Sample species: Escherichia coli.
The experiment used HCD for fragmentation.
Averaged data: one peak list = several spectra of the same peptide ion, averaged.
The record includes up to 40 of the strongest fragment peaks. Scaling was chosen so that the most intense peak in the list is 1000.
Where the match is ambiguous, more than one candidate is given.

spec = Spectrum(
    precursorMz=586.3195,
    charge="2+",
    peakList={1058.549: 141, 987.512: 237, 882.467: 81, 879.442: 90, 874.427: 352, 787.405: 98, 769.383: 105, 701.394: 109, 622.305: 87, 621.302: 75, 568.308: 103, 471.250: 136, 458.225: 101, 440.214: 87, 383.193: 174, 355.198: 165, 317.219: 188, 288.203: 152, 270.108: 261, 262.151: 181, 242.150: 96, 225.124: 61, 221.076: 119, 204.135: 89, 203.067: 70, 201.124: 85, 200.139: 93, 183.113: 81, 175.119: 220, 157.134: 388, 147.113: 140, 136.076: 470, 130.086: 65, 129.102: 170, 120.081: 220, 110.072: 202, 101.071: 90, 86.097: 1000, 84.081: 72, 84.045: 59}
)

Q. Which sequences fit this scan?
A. IAISERPALN[Deamidated]S
Probability: 99%

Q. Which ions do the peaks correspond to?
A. 221.076 [y2]; 874.427 [y8]; 987.512 [y9]; 1058.549 [y10]; 203.067 [y2-18]; 769.383 [y7-18]; 157.134 [a2]; 84.045 [immonium E-18]; 86.097 [immonium L/I]

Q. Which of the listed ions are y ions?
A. y2, y8, y9 and y10.

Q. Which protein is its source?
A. Small heat shock protein IbpB (ibpB, P0C058), residues 132 to 142.

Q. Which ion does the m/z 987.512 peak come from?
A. The ion observed at m/z 987.512 is y9. It represents the last 9 residues (ISERPALNS), charge 1+.